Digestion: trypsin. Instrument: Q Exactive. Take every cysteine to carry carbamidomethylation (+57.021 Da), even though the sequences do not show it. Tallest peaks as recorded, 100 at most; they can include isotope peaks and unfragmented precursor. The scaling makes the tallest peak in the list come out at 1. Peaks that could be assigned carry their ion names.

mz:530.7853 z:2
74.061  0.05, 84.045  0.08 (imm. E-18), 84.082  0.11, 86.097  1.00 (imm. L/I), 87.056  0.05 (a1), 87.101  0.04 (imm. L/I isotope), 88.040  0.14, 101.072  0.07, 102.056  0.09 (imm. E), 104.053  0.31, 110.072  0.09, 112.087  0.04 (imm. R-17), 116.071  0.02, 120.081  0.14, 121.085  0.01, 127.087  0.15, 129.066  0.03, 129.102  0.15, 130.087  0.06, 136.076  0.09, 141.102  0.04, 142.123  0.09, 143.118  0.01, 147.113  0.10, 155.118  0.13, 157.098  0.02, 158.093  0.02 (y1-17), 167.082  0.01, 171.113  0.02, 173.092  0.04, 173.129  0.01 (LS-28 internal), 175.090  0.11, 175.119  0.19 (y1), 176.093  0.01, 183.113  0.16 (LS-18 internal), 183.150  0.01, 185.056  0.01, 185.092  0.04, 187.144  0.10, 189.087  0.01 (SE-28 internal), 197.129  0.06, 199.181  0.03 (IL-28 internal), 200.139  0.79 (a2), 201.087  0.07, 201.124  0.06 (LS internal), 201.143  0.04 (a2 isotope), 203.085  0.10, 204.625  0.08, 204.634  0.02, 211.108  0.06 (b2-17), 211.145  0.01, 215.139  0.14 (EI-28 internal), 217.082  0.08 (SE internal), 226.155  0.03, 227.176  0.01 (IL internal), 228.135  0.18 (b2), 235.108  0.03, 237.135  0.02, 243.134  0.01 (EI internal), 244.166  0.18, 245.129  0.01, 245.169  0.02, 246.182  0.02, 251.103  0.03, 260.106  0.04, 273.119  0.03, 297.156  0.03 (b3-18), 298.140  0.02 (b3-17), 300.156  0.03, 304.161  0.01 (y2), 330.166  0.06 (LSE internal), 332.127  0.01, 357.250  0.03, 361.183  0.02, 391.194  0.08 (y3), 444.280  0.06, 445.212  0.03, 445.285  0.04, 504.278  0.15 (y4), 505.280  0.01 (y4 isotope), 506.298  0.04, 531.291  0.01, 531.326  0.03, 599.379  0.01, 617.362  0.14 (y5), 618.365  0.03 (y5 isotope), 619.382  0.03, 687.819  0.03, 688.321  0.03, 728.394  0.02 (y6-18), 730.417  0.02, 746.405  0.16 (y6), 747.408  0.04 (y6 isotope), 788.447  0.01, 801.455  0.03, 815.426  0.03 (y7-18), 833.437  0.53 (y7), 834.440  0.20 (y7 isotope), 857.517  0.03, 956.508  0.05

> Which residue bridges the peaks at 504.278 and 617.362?
The residue matching the gap of 113.084 is leucine or isoleucine (L/I), residue mass 113.084.

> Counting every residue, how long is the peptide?
The peptide is 9 residues long.

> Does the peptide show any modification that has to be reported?
None.

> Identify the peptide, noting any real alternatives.
NLSEILSER - very strong, 99%
Apparently also in the isolation window: GAMAMEIIPK (2+), giving 129.066 b2, 147.113 y1, 244.166 y2, 260.106 b3, 357.250 y3, 599.379 y5, 730.417 y6, 801.455 y7